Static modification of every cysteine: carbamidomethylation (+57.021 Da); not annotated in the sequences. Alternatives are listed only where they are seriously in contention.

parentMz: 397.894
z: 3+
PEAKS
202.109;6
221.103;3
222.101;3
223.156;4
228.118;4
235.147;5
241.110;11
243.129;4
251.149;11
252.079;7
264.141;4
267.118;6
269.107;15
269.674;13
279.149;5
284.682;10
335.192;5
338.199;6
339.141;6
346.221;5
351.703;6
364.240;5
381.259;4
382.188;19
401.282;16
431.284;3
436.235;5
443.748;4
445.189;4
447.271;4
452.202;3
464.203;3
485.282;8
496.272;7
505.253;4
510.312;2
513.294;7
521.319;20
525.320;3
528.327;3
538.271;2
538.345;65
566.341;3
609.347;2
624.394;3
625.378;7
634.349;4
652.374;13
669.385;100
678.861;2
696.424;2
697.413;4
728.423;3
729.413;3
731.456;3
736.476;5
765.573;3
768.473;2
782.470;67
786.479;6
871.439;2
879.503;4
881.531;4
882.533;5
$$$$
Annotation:
y3 +ILR 401.282
y4 +H 538.345
y4^2 269.674
y5 +M 669.385
y5^2 335.192
y6 +I 782.470
y7 +V 881.531
y4-17 521.319
internal-MH-28 241.110
internal-HI 251.149
internal-MH 269.107
internal-IMH 382.188
Best hit: FYVIMHILR
Confidence in the match: 0.99
Chemical formula: C58H90N14O11S
Matched intensity: 60%
Organism: Mus musculus
Measured neutral mass: 1190.660 Da
Order taken from the database: F1-Y2, I7-R9

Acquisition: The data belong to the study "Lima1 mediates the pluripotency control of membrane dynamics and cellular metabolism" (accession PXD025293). The analysed material came from Mus musculus. Recorded for this sample: treatment: proximity-dependent biotinylation of Lima1 interactors; extract: anti-biotin antibody enrichment of biotinylated peptides. Protease: trypsin. Instrument of acquisition: timsTOF Pro. Fragment m/z values are singly charged equivalents where a charge could be assigned, and as recorded otherwise.